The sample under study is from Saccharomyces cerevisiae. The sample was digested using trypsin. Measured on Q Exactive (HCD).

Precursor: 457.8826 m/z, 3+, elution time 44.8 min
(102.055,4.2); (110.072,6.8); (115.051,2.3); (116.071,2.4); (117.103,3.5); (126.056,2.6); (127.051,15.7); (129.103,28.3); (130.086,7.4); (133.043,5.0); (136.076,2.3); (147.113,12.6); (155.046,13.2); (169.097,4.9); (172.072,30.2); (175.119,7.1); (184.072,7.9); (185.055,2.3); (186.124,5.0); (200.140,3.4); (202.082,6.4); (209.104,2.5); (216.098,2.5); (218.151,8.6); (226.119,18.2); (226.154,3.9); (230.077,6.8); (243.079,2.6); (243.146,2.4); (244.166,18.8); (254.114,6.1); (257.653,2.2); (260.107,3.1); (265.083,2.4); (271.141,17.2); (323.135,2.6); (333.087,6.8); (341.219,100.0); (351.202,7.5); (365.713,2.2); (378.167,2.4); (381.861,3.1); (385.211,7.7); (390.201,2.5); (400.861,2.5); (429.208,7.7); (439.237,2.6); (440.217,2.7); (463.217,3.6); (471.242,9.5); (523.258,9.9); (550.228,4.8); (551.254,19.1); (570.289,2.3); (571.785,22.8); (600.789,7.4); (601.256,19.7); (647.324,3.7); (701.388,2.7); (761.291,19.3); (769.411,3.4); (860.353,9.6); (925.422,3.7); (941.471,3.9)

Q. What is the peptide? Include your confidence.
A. GNVC(cam)GDAKNDPPK - high

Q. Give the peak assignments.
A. 147.113 y1, 244.166 y2, 341.219 y3, 570.289 y5, 385.211 y7^2+, 941.471 y9, 471.242 y9^2+, 551.254 y10^2+, 600.789 y11^2+, 400.861 y11^3+, 172.072 b2, 271.141 b3, 129.103 y1-H2O, 130.086 y1-NH3, 226.154 y2-H2O, 155.046 b2-NH3, 254.114 b3-NH3, 243.146 a3, 200.140 AK internal, 202.082 ND-CO internal, 230.077 ND internal, 260.107 VC(cam) internal, 333.087 C(cam)GD internal, 429.208 DAKN internal, 133.043 immonium C(cam)